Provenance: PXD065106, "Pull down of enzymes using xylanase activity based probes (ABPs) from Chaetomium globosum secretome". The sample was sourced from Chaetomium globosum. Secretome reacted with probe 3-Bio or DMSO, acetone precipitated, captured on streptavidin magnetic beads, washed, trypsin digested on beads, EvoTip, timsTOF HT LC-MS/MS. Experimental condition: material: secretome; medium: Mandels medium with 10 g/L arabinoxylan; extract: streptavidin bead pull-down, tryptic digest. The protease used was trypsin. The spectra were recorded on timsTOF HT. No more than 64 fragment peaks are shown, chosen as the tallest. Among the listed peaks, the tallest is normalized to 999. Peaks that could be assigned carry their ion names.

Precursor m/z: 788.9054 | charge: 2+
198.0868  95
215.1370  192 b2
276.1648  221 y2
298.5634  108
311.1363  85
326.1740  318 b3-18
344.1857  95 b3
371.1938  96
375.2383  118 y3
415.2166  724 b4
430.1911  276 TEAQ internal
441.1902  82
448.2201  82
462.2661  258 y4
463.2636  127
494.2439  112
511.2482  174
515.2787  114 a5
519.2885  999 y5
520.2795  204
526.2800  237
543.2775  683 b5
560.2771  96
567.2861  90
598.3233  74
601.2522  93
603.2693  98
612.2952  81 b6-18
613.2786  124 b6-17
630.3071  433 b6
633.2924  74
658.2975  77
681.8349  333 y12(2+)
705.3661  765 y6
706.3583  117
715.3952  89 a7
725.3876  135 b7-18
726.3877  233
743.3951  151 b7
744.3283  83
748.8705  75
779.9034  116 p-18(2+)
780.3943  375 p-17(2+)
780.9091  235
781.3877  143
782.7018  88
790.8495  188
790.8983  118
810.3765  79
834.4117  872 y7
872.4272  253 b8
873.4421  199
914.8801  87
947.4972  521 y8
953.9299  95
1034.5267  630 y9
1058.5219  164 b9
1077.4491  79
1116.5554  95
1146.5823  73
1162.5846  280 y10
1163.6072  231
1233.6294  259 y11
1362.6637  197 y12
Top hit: LTEAQSIEWGSVTR - very strong
Mods: none
Formula: C68H109N19O24
Theoretical neutral mass: 1575.7893 Da
Precursor error: +4.4 ppm
Matched intensity: 70%
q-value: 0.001
Taxon: Chaetomium globosum
Precursor neutral mass: 1575.796 Da